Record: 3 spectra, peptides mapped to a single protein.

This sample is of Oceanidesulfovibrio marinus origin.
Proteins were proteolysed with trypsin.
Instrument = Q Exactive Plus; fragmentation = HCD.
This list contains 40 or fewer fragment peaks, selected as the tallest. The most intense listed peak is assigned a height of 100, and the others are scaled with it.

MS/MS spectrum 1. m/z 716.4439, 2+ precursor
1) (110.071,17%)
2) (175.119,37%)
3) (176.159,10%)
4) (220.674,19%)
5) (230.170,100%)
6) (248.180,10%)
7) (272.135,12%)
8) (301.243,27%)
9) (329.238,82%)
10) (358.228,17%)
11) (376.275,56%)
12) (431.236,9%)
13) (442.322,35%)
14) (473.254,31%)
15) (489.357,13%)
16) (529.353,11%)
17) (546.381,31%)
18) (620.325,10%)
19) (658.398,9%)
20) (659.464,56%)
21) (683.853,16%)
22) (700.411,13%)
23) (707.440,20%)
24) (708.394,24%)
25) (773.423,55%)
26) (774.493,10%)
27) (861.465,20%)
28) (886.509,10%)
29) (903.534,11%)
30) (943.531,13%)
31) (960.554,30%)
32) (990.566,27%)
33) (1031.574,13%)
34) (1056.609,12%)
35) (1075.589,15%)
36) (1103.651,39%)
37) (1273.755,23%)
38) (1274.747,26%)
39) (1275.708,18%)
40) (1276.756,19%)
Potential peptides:
* (+229.16)-VISEDIGLK(+229.16), secure
What each peak is: 230.170 = cleaved tag, 301.243 = a1, 329.238 = b1, 376.275 = y1, 442.322 = b2, 489.357 = y2, 529.353 = b3, 546.381 = y3, 658.398 = b4, 659.464 = y4, 707.440 = p-H2O 2+, 773.423 = b5, 774.493 = y5, 886.509 = b6, 903.534 = y6, 943.531 = b7, 990.566 = y7, 1056.609 = b8, 1103.651 = y8
Looks chimeric with: (+229.16)-QDFLGAVALNR (2+, m/z 716.91): 175.119 = y1, 473.254 = b2, 620.325 = b3, 700.411 = y7, 861.465 = b6, 1031.574 = b8, 1075.589 = y10

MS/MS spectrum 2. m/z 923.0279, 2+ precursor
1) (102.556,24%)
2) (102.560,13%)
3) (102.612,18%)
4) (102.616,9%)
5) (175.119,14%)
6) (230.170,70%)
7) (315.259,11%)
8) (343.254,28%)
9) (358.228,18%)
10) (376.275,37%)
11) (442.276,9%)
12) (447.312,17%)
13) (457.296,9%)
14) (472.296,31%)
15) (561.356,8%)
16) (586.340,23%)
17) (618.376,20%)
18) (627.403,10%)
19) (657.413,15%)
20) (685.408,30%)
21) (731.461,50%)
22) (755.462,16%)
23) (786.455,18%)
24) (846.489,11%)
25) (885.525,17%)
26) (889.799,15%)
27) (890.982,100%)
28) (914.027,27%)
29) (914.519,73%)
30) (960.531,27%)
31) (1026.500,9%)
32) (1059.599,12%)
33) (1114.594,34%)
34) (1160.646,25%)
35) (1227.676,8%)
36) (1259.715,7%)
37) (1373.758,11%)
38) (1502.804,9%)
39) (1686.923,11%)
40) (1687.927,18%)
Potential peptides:
* (+229.16)-LENVTVNDLGNAK(+229.16), secure
What each peak is: 230.170 = cleaved tag, 315.259 = a1, 343.254 = b1, 376.275 = y1, 447.312 = y2, 472.296 = b2, 561.356 = y3, 586.340 = b3, 618.376 = y4, 657.413 = a4, 685.408 = b4, 731.461 = y5, 786.455 = b5, 846.489 = y6, 885.525 = b6, 914.027 = p-H2O 2+, 914.519 = p-NH3 2+, 960.531 = y7, 1059.599 = y8, 1114.594 = b8, 1160.646 = y9, 1227.676 = b9, 1259.715 = y10, 1373.758 = y11, 1502.804 = y12

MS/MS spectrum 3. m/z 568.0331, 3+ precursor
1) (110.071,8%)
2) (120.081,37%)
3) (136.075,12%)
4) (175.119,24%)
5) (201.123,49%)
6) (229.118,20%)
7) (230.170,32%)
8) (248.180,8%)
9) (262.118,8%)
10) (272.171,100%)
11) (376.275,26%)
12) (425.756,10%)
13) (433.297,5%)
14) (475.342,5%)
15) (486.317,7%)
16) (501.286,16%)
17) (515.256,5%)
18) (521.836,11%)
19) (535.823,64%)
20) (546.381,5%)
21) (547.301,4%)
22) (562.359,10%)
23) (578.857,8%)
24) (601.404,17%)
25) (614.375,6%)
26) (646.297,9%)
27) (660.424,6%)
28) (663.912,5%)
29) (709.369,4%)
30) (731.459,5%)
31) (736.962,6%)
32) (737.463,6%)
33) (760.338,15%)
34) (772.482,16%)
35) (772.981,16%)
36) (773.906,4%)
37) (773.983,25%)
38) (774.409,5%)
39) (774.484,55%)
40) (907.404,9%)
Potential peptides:
* (+229.16)-GVDK(+229.16)LANAVK(+229.16), secure
What each peak is: 230.170 = cleaved tag, 376.275 = y1, 475.342 = y2, 486.317 = b5 2+, 501.286 = b3, 521.836 = b6 2+, 546.381 = y3, 562.359 = p-NH3 3+, 578.857 = b7 2+, 601.404 = y7 2+, 614.375 = b8 2+, 660.424 = y4, 663.912 = b9 2+, 731.459 = y5

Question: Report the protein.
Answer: Chaperonin GroEL (groL, A0A6P1ZMB9).

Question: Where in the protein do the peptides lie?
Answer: GVDKLANAVK (18-27), VISEDIGLK (299-307), LENVTVNDLGNAK (308-320).

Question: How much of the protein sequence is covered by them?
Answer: Of 548 residues, they cover 32 (6%).